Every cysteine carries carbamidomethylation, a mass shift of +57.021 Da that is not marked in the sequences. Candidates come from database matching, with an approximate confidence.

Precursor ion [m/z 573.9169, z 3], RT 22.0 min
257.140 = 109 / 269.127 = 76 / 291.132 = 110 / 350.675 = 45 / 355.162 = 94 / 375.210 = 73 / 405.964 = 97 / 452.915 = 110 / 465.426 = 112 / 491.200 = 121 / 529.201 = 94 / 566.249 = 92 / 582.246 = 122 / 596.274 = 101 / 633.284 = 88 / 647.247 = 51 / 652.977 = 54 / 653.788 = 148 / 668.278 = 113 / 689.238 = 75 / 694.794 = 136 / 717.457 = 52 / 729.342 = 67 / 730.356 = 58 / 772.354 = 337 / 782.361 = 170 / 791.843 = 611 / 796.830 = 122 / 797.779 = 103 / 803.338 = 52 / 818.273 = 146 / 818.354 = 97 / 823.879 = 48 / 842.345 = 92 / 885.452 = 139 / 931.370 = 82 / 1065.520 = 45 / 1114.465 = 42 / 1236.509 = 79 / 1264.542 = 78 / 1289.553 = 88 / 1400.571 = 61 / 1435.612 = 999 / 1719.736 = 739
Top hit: HFEDCEIREEAER
Confidence: 99%
Other possibilities: none
Formula: C70H106N22O27S
Monoisotopic mass: 1718.7318 Da
Error: -1.7 ppm
Cleavages seen: 7 of 12
Observed mass: 1718.729 Da
Residues the ladder does not order: I7-R8, E9-R13
Assignments: 633.284 [y5] | 596.274 [y9++] | 653.788 [y10++] | 1435.612 [y11] | 791.843 [y12++] | 529.201 [b4] | 689.238 [b5] | 818.273 [b6] | 772.354 [y6-NH3] | 1289.553 [y10-NH3] | 257.140 [a2] | 1719.736 [prec]

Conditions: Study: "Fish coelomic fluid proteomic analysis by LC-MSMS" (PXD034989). Proteolytic enzyme: trypsin. The measurements were made on timsTOF Pro.